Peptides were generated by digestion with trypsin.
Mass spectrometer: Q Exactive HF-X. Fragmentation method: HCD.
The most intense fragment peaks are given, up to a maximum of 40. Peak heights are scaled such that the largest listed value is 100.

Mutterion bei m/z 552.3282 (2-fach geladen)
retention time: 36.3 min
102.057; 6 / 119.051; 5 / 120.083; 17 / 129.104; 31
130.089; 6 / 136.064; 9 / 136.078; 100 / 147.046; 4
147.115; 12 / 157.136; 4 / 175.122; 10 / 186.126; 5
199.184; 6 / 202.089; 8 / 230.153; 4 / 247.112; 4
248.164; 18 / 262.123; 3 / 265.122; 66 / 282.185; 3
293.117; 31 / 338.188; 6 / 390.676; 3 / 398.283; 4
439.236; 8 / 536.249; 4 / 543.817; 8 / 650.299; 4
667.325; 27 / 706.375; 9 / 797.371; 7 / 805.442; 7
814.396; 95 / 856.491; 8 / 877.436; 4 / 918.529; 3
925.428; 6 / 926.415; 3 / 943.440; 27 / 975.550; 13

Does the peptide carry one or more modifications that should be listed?
Yes. Modification entry: deamidation on Q8.

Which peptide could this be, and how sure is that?
KGLVSEIQ(+0.98)TK (confidence 95%)

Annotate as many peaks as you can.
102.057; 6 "imm. E" / 119.051; 5 "none" / 120.083; 17 "none" / 129.104; 31 "y1-H2O"
130.089; 6 "y1-NH3" / 136.064; 9 "none" / 136.078; 100 "none" / 147.046; 4 "none"
147.115; 12 "y1" / 157.136; 4 "none" / 175.122; 10 "none" / 186.126; 5 "b2"
199.184; 6 "none" / 202.089; 8 "none" / 230.153; 4 "y2-H2O" / 247.112; 4 "none"
248.164; 18 "y2" / 262.123; 3 "none" / 265.122; 66 "none" / 282.185; 3 "b3-NH3"
293.117; 31 "none" / 338.188; 6 "none" / 390.676; 3 "none" / 398.283; 4 "b4"
439.236; 8 "none" / 536.249; 4 "none" / 543.817; 8 "parent-NH3++" / 650.299; 4 "none"
667.325; 27 "none" / 706.375; 9 "y6" / 797.371; 7 "none" / 805.442; 7 "y7"
814.396; 95 "none" / 856.491; 8 "b8" / 877.436; 4 "none" / 918.529; 3 "y8"
925.428; 6 "none" / 926.415; 3 "none" / 943.440; 27 "none" / 975.550; 13 "y9"